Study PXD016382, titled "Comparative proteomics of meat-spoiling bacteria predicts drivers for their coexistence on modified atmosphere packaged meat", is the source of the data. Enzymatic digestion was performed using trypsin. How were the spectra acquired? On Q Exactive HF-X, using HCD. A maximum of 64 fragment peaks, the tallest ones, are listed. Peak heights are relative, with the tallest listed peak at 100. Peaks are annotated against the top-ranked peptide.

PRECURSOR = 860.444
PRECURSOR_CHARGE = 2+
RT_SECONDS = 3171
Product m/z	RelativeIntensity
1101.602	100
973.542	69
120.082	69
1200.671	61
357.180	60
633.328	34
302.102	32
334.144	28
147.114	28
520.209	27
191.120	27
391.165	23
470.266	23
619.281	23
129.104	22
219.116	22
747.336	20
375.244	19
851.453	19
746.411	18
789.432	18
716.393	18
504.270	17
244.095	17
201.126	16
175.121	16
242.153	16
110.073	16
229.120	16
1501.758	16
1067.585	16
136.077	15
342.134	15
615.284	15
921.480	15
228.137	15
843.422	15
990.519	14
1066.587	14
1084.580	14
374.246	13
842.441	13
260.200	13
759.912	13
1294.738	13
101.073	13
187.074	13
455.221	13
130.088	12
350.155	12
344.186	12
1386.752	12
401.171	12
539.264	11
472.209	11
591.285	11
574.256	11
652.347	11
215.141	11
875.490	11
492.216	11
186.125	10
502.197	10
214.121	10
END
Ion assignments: 175.121 [y1 +R] | 633.328 [y5] | 746.411 [y6 +I] | 973.542 [y8 +IN] | 1101.602 [y9 +Q] | 1200.671 [y10 +V] | 1501.758 [y13 +DGE] | 219.116 [b2 +FA] | 334.144 [b3 +D] | 391.165 [b4 +G] | 520.209 [b5 +E] | 619.281 [b6 +V] | 747.336 [b7 +Q] | 842.441 [y7-H2O] | 843.422 [y7-NH3] | 1084.580 [y9-NH3] | 502.197 [b5-H2O] | 191.120 [a2] | 492.216 [a5] | 591.285 [a6] | 187.074 [AD internal] | 201.126 [SI internal] | 228.137 [VQ internal] | 229.120 [EV internal] | 242.153 [QI internal] | 244.095 [ADG internal] | 302.102 [DGE internal] | 357.180 [EVQ internal] | 401.171 [DGEV internal] | 470.266 [EVQI internal] | 101.073 [immonium Q] | 120.082 [immonium F]
Best match: FADGEVQINIEESIR (prob. 99%)
Modified residues: none | Formula: C74H118N20O27 | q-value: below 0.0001 | Observed mass: 1718.873 Da | Order not fixed by the main ion series: F1-A2, I8-N9, E11-I14